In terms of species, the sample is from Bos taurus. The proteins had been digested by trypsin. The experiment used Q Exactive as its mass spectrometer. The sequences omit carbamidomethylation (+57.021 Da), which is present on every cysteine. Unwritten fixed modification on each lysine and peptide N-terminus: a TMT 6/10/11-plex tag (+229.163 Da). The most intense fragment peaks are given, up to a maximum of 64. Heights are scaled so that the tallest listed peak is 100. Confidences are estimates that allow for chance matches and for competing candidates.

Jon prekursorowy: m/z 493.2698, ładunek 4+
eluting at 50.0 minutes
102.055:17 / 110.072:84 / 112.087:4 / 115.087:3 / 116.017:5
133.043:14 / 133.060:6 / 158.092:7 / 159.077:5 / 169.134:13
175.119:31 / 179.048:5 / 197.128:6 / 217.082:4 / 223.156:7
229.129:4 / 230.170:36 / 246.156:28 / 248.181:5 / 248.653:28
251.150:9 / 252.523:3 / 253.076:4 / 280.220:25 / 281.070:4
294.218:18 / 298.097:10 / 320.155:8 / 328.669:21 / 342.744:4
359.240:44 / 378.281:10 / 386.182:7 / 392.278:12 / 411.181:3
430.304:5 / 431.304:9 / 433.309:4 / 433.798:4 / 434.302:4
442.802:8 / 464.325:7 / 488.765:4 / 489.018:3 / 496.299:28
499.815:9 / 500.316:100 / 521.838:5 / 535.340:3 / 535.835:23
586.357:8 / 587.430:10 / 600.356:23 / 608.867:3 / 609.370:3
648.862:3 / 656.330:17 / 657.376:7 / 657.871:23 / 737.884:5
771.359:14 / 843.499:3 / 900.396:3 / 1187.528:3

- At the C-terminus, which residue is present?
  R = arginine.

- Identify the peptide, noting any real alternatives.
  KPVTDAEN[Deamidated]CHLAR - confident

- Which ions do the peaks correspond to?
  immonium E 102.055
immonium H 110.072
immonium R-NH3 112.087
immonium C(cam) 133.043
y1-NH3 158.092
internal PV-CO 169.134
y1 175.119
internal PV 197.128
internal TD 217.082
internal HL-CO 223.156
y2-NH3 229.129
intact tag 230.170
y2 246.156
y4^2 248.653
internal HL 251.150
b1^2 294.218
internal CH 298.097
y5-NH3^2 320.155
y5^2 328.669
b2^2 342.744
y3 359.240
y6^2 386.182
b3^2 392.278
internal CHL 411.181
b4-H2O^2 433.798
b4-H2O^2 iso1 434.302
b4^2 442.802
p-H2O^4 488.765
p-NH3^4 489.018
y4 496.299
b5^2 500.316
b6^2 535.835
b1 587.430
b7^2 600.356
b8-H2O^2 648.862
y5 656.330
b8^2 657.871
b9^2 737.884
y6 771.359
y7 900.396

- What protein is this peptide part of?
  Serotransferrin (TF, Q29443), residues 595 to 607.